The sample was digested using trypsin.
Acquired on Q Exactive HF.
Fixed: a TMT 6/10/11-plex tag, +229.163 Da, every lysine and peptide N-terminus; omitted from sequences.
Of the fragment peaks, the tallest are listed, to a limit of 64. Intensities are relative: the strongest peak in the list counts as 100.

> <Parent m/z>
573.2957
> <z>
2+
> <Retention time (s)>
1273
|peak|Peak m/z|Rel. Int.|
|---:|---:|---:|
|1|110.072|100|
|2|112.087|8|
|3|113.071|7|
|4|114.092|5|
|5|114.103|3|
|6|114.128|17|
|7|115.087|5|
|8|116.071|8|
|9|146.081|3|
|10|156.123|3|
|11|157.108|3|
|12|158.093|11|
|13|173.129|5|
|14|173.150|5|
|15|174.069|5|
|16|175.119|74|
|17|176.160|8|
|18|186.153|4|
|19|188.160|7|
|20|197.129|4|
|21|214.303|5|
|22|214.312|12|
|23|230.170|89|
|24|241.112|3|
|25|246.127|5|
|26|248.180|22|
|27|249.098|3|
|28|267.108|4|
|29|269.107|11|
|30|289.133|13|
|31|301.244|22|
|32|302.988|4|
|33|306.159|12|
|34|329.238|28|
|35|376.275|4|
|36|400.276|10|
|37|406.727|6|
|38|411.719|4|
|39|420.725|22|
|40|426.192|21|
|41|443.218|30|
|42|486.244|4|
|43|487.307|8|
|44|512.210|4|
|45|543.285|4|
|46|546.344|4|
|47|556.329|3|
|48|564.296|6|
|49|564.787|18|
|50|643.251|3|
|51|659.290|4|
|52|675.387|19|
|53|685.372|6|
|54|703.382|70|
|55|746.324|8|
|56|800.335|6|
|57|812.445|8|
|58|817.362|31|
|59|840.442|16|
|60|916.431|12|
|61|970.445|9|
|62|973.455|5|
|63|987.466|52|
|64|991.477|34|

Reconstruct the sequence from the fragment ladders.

At charge 2+, a precursor m/z of 573.2957 gives a neutral mass of 1144.577 Da.

y ladder from the C-terminus, baseline water + proton = 19.018:
y1 175.119: +156.101 = R
y2 306.159: +131.040 = M
y3 443.218: +137.059 = H
y5 659.290: +216.072 = possibly D + T, or E + S
y6 746.324: +87.034 = S
y7 817.362: +71.038 = A
The whole peptide (MH+) lies 328.22 above the last y ion, matching V with the terminal +229.16

Stepping through the b ions from the N-terminus, beginning from a proton (1.007):
b1 329.238: +328.231 = V with the terminal +229.16
b2 400.276: +71.038 = A
b3 487.307: +87.031 = S
b5 703.382: +216.075 = possibly C + L/I, or D + T, or E + S
b6 840.442: +137.060 = H
Taking water and the last b ion from MH+ leaves 287.13 = possibly M + R, or T + W

From these steps alone: VAS(216.075 Da)HMR.

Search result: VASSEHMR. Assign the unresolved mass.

216.075 Da is SE, whose residues add up to 216.075.
Total: 1144.586 Da calculated, 1144.577 Da from the precursor.

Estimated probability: 0.99
Peak annotations:
mz,ion
175.119,y(1) +R
306.159,y(2) +M
443.218,y(3) +H
659.290,y(5) +SE
746.324,y(6) +S
817.362,y(7) +A
329.238,b(1) +V
400.276,b(2) +A
487.307,b(3) +S
703.382,b(5) +SE
840.442,b(6) +H
420.725,b(6)++
486.244,b(7)++ +M
157.108,y(1)-H2O
158.093,y(1)-NH3
289.133,y(2)-NH3
426.192,y(3)-NH3
800.335,y(7)-NH3
556.329,b(4)-H2O
685.372,b(5)-H2O
411.719,b(6)-H2O++
301.244,a(1)
675.387,a(5)
812.445,a(6)
564.296,precursor-H2O++
564.787,precursor-NH3++
241.112,internal HM-CO
249.098,internal EH-H2O
267.108,internal EH
269.107,internal HM
110.072,H immonium
112.087,R-NH3 immonium
230.170,intact tag